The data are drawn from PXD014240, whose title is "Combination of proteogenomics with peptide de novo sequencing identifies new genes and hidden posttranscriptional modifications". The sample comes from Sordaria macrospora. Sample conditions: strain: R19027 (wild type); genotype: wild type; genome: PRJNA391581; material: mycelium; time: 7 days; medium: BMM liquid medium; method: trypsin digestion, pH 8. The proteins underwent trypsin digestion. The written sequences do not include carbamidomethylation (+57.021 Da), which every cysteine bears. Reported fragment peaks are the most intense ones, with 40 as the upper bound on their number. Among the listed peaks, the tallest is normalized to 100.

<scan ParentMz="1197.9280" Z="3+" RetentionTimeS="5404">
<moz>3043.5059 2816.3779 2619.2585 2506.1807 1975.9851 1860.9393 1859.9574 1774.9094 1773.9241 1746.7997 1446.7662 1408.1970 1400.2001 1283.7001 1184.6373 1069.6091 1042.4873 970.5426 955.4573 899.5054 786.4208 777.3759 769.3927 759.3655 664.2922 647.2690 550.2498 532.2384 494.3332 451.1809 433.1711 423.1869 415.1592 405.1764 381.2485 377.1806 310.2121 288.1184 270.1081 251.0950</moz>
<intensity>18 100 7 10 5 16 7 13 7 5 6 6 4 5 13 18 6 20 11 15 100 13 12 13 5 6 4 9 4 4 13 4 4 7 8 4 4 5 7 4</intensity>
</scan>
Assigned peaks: y7 786.4208, y8 899.5054, y9 970.5426, y10 1069.6091, y11 1184.6373, y12 1283.7001, y13 1446.7662, y16 1773.9241, y17 1860.9393, y23 2506.1807, y24 2619.2585, y26(2+) 1408.1970, b3 288.1184, b4 451.1809, b5 550.2498, b6 664.2922, b7 777.3759, y7-17 769.3927, b3-18 270.1081, b4-18 433.1711, b5-18 532.2384, b6-17 647.2690, b7-18 759.3655, a4 423.1869, internal IPV 310.2121, internal YVN 377.1806, internal PVIA 381.2485, internal PVIAL 494.3332
Assignment: EASYVNIPVIALCDADSPTEYVDVAIPTNNKGR
How sure: secure, 99%
Modifications: only the fixed ones | Monoisotopic mass: 3590.7563 Da | Precursor error: +1.6 ppm | Explained intensity: 65% | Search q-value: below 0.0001 | Source protein: Small ribosomal subunit protein uS2 (RPS0, A0A8S8ZKC6) | Species: Sordaria macrospora | Neutral mass: 3590.762 Da